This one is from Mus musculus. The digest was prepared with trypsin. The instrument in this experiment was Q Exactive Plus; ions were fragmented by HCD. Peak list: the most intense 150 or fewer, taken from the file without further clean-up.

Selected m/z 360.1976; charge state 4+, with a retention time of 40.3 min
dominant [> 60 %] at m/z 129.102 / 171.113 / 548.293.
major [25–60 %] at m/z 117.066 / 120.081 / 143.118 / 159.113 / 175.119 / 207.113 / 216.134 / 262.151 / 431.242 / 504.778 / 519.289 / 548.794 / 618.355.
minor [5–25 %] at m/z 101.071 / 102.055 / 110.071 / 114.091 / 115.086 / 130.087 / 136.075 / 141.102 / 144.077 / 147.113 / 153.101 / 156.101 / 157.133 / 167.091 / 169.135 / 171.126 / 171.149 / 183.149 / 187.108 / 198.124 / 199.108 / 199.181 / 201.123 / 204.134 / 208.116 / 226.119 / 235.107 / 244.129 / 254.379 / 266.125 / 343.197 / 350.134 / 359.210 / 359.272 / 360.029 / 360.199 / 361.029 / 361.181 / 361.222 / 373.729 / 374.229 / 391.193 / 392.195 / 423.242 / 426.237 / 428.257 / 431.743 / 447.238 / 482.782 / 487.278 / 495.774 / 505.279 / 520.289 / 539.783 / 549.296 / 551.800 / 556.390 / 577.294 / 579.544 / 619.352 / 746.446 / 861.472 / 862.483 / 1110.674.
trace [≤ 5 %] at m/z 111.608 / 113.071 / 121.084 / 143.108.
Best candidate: [Carbamidomethyl]-SVVSFDKVKESR
Confidence: 0.70
Neutral mass: 1436.761 Da
Fragment ions: immonium E at 102.06 | a1 at 117.07 | immonium F at 120.08 | immonium F 13C at 121.08 | int. VS-CO at 159.11 | y1 at 175.12 | int. VS at 187.11 | int. SF-CO at 207.11 | int. SF-CO 13C at 208.12 | a2 at 216.13 | b2-H2O at 226.12 | int. SF at 235.11 | b2 at 244.13 | y2 at 262.15 | b3 at 343.20 | int. SFD at 350.13 | p++++ at 360.20 | y6++ at 373.73 | y6++ 13C at 374.23 | y3 at 391.19 | y3 13C at 392.20 | y7++ at 431.24 | y7++ 13C at 431.74 | y8-H2O++ at 495.77 | y8++ at 504.78 | y8++ 13C at 505.28 | y4 at 519.29 | y4 13C at 520.29 | y9-NH3++ at 539.78 | y9++ at 548.29 | y9++ 13C at 548.79 | y9++ 13C2 at 549.30 | b5 at 577.29 | y5 at 618.36 | y6 at 746.45 | y7 at 861.47